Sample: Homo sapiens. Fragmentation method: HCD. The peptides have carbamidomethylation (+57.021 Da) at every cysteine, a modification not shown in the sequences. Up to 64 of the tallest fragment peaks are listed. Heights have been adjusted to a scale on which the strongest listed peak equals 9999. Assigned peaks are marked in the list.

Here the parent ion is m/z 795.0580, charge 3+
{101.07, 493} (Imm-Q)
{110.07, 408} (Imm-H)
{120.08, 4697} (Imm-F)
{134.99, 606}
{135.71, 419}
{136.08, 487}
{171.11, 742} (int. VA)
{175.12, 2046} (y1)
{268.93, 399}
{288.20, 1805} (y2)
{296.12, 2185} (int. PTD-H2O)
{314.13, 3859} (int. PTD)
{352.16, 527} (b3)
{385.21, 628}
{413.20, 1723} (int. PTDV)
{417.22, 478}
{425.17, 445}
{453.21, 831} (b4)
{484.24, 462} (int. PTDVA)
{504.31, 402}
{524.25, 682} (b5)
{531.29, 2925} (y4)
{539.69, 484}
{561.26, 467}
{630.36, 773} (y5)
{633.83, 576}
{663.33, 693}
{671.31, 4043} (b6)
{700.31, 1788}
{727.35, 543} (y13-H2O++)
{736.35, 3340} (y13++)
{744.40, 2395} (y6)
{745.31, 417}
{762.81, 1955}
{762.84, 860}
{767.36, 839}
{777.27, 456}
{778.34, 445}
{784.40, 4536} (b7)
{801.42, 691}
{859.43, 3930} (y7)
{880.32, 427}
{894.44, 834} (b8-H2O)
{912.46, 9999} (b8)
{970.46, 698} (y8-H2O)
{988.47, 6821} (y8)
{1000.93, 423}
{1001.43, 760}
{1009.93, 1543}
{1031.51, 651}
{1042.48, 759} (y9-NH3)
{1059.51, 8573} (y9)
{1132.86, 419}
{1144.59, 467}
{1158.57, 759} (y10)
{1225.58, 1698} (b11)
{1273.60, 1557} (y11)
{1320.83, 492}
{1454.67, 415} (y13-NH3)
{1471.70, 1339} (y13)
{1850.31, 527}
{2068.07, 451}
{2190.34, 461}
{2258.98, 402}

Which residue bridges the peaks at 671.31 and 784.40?
The gap comes to 113.09. The residue that fits is leucine or isoleucine (L/I), residue mass 113.08.

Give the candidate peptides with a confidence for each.
DVHTAFLQPTDVAEDNVNELR, 99%

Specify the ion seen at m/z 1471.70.
m/z 1471.70 is y13: the last 13 residues (PTDVAEDNVNELR), charge 1+.